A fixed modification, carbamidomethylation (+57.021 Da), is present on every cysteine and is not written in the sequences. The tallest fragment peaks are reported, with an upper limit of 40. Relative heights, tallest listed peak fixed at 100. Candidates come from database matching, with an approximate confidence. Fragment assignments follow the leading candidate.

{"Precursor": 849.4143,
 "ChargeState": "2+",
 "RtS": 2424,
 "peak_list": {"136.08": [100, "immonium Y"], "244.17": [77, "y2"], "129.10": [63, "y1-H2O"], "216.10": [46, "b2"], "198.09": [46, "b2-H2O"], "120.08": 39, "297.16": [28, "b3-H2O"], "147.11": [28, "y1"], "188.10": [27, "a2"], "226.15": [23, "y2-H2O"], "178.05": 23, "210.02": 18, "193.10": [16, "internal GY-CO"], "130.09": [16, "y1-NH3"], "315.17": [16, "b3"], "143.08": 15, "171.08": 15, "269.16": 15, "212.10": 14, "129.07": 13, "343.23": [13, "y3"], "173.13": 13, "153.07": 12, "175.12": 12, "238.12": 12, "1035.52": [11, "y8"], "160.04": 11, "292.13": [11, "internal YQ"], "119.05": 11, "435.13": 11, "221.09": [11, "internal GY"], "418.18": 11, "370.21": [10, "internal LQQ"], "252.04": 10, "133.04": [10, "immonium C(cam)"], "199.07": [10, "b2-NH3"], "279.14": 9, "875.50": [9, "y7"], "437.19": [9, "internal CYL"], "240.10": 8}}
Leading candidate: NTVGYQCYLQQVPK, probability 0.90
Formula: C75H116N20O23S | Intensity explained: 68% | Bonds covered: 7 of 13 | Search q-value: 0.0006 | Precursor neutral mass: 1696.814 Da | Order not fixed by the main ion series: N1-T2, G4-Q6, Y8-Q11

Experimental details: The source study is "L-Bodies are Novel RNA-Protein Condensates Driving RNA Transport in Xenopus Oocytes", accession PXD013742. Derived from Xenopus laevis. Digestion: trypsin. The instrument in this experiment was Q Exactive.